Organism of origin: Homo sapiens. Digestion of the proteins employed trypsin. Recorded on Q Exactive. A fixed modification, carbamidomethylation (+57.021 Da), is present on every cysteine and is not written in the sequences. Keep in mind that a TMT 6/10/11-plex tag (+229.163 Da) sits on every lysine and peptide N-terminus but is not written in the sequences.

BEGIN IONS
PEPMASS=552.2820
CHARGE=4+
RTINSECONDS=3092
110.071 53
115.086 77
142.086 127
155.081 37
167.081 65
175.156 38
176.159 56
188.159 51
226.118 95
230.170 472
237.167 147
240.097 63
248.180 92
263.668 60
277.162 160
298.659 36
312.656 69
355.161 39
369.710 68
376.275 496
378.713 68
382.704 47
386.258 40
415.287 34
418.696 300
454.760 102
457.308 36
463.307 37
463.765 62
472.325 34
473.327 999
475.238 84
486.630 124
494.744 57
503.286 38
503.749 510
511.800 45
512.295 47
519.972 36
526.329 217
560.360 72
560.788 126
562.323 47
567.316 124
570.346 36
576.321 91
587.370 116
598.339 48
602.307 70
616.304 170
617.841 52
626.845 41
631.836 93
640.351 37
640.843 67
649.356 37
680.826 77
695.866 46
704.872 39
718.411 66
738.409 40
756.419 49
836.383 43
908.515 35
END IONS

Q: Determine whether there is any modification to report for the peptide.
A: Modified: yes (phosphorylation on S3).

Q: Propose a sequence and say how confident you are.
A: ARS[Phospho]PDLGPQEQMNPK (prob. 99%)

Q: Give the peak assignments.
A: int. GP (155.081), int. PQ (226.118), intact tag (230.170), y2(2+) (237.167), b3-H3PO4(2+) (263.668), b3(2+) (312.656), int. PQE (355.161), b5-H3PO4(2+) (369.710), y1 (376.275), b5(2+) (418.696), b7-H3PO4(2+) (454.760), b2 (457.308), y2 (473.327), b6(2+) (475.238), b7-H2O(2+) (494.744), b8-H3PO4(2+) (503.286), b7(2+) (503.749), b3-H3PO4 (526.329), b9-H3PO4(2+) (567.316), y3-NH3 (570.346), y3 (587.370), b9(2+) (616.304), b10-H3PO4(2+) (631.836), b10(2+) (680.826), b11-H3PO4(2+) (695.866), y4 (718.411), b5-H3PO4 (738.409), b5 (836.383), b7-H3PO4 (908.515)

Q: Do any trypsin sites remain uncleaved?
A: 1 missed, following R2.